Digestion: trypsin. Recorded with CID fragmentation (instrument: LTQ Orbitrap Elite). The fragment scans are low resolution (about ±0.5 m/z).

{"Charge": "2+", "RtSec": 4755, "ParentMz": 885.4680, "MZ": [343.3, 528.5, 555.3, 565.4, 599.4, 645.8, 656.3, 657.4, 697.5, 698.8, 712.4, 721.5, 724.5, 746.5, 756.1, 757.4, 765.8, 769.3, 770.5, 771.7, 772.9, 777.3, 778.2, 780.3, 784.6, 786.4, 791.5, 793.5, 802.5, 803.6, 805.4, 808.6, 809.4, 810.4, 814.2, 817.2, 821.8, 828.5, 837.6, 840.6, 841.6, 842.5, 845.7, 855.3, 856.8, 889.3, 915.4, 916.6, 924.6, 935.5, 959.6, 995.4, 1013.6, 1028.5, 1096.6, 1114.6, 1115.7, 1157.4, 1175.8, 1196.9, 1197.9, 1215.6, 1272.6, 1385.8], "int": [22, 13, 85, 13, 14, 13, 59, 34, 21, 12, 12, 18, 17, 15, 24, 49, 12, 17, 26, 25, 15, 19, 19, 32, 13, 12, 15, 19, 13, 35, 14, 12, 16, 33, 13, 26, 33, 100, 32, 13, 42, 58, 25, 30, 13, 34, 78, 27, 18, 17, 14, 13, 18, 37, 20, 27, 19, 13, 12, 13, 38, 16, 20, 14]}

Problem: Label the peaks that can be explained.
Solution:
343.3  y3 +PAR
555.3  y5 +PD
656.3  y6 +T
757.4  y7 +T
828.5  y8 +A
915.4  y9 +S
1028.5  y10 +I
1157.4  y11 +E
1272.6  y12 +D
1385.8  y13 +I
1013.6  b10
1114.6  b11 +T
1215.6  b12 +T
724.5  b7-H2O
924.6  b9-H2O
1096.6  b11-H2O
916.6  y9 isotope
1115.7  b11 isotope

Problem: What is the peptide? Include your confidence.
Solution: IVATIDEISATTPDPAR
Assignment confidence: 99%
Close rivals: nothing close

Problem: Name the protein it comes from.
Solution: 4-coumarate--CoA ligase (LOC123093611, A0A3B6IYT7, Triticum aestivum), residues 175 to 191.

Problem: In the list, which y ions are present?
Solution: y3, y5, y6, y7, y8, y9, y10, y11, y12 and y13.